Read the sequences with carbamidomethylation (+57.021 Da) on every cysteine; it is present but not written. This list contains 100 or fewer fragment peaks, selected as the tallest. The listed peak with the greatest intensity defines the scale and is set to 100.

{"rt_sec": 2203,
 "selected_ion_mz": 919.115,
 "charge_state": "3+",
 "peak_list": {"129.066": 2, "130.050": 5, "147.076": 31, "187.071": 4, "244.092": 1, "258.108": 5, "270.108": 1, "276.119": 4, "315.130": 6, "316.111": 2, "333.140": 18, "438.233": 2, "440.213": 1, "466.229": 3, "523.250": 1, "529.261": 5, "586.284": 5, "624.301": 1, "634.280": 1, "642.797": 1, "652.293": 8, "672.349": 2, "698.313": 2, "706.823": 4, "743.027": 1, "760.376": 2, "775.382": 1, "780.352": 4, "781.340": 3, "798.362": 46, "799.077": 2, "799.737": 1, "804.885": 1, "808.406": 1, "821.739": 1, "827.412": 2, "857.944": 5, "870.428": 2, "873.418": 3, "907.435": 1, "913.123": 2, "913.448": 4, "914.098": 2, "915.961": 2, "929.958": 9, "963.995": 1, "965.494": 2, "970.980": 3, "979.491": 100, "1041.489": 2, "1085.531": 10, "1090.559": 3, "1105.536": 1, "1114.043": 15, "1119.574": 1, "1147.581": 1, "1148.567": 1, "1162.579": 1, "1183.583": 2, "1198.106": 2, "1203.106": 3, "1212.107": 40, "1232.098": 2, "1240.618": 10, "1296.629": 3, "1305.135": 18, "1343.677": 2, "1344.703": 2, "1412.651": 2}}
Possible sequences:
1. GADPSTRNLENEQPVHLVPDGPVGEQ 99%
Chemical formula: C116H183N35O43
Calculated monoisotopic mass: 2754.3209 Da
Explained intensity: 89%
Cleavages seen: 15 of 25
Order taken from the database: G1-A2, P4-E10, N11-E12, P14-V15, P19-D20
What each peak is: 147.076 [y1]; 276.119 [y2]; 333.140 [y3]; 529.261 [y5]; 586.284 [y6]; 798.362 [y8]; 1147.581 [y11]; 1343.677 [y13]; 672.349 [y13²⁺]; 129.066 [b2]; 244.092 [b3]; 1041.489 [b10]; 642.797 [b12²⁺]; 1412.651 [b13]; 706.823 [b13²⁺]; 804.885 [b15²⁺]; 873.418 [b16²⁺]; 929.958 [b17²⁺]; 979.491 [b18²⁺]; 1085.531 [b20²⁺]; 1114.043 [b21²⁺]; 1162.579 [b22²⁺]; 1212.107 [b23²⁺]; 1240.618 [b24²⁺]; 1305.135 [b25²⁺]; 130.050 [y1-NH3]; 258.108 [y2-H2O]; 315.130 [y3-H2O]; 316.111 [y3-NH3]; 780.352 [y8-H2O]; 781.340 [y8-NH3]; 634.280 [b12-NH3²⁺]; 698.313 [b13-NH3²⁺]; 970.980 [b18-NH3²⁺]; 1105.536 [b21-NH3²⁺]; 1203.106 [b23-H2O²⁺]; 1232.098 [b24-NH3²⁺]; 1296.629 [b25-NH3²⁺]; 913.123 [prec-H2O³⁺]; 913.448 [prec-NH3³⁺]; 187.071 [int AD]; 270.108 [int PDG]; 466.229 [int PDGPV]; 523.250 [int PDGPVG]

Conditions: Conditions of this sample: run type: standard. Method used for fragmentation: HCD. No biological sample was used; the peptides were synthesised.